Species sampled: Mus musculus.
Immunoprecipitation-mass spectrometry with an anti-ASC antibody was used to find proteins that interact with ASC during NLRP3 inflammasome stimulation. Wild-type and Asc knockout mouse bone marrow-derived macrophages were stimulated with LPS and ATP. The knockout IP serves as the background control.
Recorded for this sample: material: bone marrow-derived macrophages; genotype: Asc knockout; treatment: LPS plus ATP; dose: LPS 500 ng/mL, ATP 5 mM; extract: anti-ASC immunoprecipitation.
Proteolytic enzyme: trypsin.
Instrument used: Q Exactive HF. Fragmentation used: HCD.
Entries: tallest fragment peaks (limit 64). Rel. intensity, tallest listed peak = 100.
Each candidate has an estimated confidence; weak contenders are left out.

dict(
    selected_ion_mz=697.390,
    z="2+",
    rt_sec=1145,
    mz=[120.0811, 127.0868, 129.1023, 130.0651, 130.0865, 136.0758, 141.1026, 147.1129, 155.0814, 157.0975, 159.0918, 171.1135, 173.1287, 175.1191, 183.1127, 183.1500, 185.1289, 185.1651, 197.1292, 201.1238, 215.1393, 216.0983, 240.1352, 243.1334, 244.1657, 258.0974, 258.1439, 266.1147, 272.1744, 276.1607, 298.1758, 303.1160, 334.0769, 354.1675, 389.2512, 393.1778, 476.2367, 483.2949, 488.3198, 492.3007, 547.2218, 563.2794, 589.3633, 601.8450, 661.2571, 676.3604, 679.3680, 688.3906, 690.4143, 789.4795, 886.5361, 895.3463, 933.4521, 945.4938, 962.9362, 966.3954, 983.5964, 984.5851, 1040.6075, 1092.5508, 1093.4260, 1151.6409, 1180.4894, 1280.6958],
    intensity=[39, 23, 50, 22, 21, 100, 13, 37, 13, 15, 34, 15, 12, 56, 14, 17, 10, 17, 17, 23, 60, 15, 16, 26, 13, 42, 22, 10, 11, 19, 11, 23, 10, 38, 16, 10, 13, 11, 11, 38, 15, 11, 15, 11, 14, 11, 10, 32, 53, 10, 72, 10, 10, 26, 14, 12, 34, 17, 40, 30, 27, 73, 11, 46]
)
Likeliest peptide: LEE[Dehydrated]GPPVTTVLTR
Assignment confidence: 90%
Backbone bonds with an ion: 11 of 12 | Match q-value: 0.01 | Taxon: Mus musculus | Measured neutral mass: 1392.765 Da
Peaks accounted for:
175.12,y1
389.25,y3
488.32,y4
589.36,y5
690.41,y6
789.48,y7
886.54,y8
983.60,y9
492.30,y9^2+
1040.61,y10
1151.64,y11
1280.70,y12
243.13,b2
354.17,b3
483.29,y9-H2O^2+
393.18,b4-H2O
215.14,a2
688.39,p-H2O^2+
127.09,internal GP-CO
155.08,internal GP
173.13,internal VT-CO
183.11,internal VT-H2O
197.13,internal PV
201.12,internal VT
266.11,internal E[Dehydrated]GP
298.18,internal PVT